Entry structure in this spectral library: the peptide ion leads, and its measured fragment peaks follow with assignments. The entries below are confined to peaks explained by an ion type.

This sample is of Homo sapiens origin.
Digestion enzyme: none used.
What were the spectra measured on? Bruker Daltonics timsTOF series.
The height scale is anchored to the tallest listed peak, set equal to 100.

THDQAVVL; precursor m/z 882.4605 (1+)
m_z:652.300 intensity:100 assignment:b6
m_z:751.366 intensity:71 assignment:b7
m_z:553.231 intensity:63 assignment:b5
m_z:482.191 intensity:25 assignment:b4
m_z:634.284 intensity:19 assignment:b6-H2O
m_z:624.309 intensity:14 assignment:a6
m_z:723.369 intensity:13 assignment:a7
m_z:354.135 intensity:13 assignment:b3
m_z:864.430 intensity:12 assignment:precursor-H2O
m_z:733.358 intensity:10 assignment:b7-H2O
m_z:525.237 intensity:9 assignment:a5
m_z:414.194 intensity:8 assignment:int(DQAV)
m_z:625.304 intensity:5 assignment:a6 isotope
m_z:535.200 intensity:5 assignment:b5-H2O
m_z:452.190 intensity:3 assignment:int(HDQA)
m_z:464.189 intensity:3 assignment:b4-H2O
m_z:781.411 intensity:3 assignment:y7
m_z:299.165 intensity:3 assignment:int(QAV)
m_z:239.110 intensity:2 assignment:b2
m_z:635.277 intensity:2 assignment:b6-NH3
m_z:529.338 intensity:2 assignment:y5
m_z:644.359 intensity:2 assignment:y6
m_z:454.193 intensity:1 assignment:a4
Confidence in the match: 99%

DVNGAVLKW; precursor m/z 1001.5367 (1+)
m_z:457.197 intensity:100 assignment:b5
m_z:556.271 intensity:87 assignment:b6
m_z:669.352 intensity:78 assignment:b7
m_z:984.492 intensity:37 assignment:precursor-NH3
m_z:539.236 intensity:28 assignment:b6-NH3
m_z:652.319 intensity:26 assignment:b7-NH3
m_z:440.176 intensity:25 assignment:b5-NH3
m_z:641.358 intensity:23 assignment:a7
m_z:545.341 intensity:21 assignment:y4
m_z:797.448 intensity:18 assignment:b8
m_z:429.202 intensity:18 assignment:a5
m_z:528.271 intensity:17 assignment:a6
m_z:787.428 intensity:17 assignment:y7
m_z:446.268 intensity:15 assignment:y3
m_z:439.189 intensity:14 assignment:b5-H2O
m_z:333.187 intensity:14 assignment:y2
m_z:368.148 intensity:14 assignment:b4-H2O
m_z:651.324 intensity:11 assignment:b7-H2O
Confidence in the match: 99%

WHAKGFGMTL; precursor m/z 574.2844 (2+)
m_z:824.421 intensity:100 assignment:y8
m_z:961.487 intensity:54 assignment:y9
m_z:915.422 intensity:52 assignment:b8
m_z:324.142 intensity:40 assignment:b2
m_z:784.386 intensity:38 assignment:b7
m_z:395.177 intensity:28 assignment:b3
m_z:767.349 intensity:25 assignment:b7-NH3
m_z:580.287 intensity:19 assignment:b5
m_z:898.399 intensity:19 assignment:b8-NH3
m_z:999.434 intensity:17 assignment:b9-NH3
m_z:1147.561 intensity:16 assignment:precursor
m_z:727.355 intensity:15 assignment:b6
m_z:565.284 intensity:15 assignment:precursor-H2O++
m_z:806.418 intensity:12 assignment:y8-H2O
m_z:607.282 intensity:11 assignment:y6-H2O
m_z:563.264 intensity:9 assignment:b5-NH3
m_z:472.732 intensity:9 assignment:y9-NH3++
m_z:699.362 intensity:8 assignment:a6
m_z:233.146 intensity:8 assignment:y2
Confidence in the match: 99%

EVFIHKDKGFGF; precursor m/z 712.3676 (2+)
m_z:1423.730 intensity:100 assignment:precursor
m_z:935.466 intensity:37 assignment:y8
m_z:1195.628 intensity:17 assignment:y10
m_z:1201.619 intensity:14 assignment:b10
m_z:798.406 intensity:12 assignment:y7
m_z:1048.554 intensity:9 assignment:y9
m_z:376.182 intensity:6 assignment:b3
m_z:1183.622 intensity:5 assignment:b10-H2O
m_z:670.311 intensity:4 assignment:y6
m_z:555.288 intensity:4 assignment:y5
m_z:1240.657 intensity:3 assignment:b11-H2O
m_z:629.835 intensity:3 assignment:b11++
m_z:1276.648 intensity:3 assignment:y11-H2O
m_z:608.309 intensity:3 assignment:b5-H2O
m_z:754.417 intensity:3 assignment:b6
m_z:1295.688 intensity:2 assignment:y11 isotope
m_z:1294.685 intensity:2 assignment:y11
m_z:852.419 intensity:2 assignment:b7-NH3
m_z:626.322 intensity:2 assignment:b5
m_z:917.438 intensity:2 assignment:y8-H2O
m_z:1037.547 intensity:2 assignment:b9-NH3
m_z:201.117 intensity:2 assignment:a2
m_z:377.179 intensity:1 assignment:b3 isotope
m_z:1031.538 intensity:1 assignment:y9-NH3
m_z:358.172 intensity:1 assignment:b3-H2O
Confidence in the match: 99%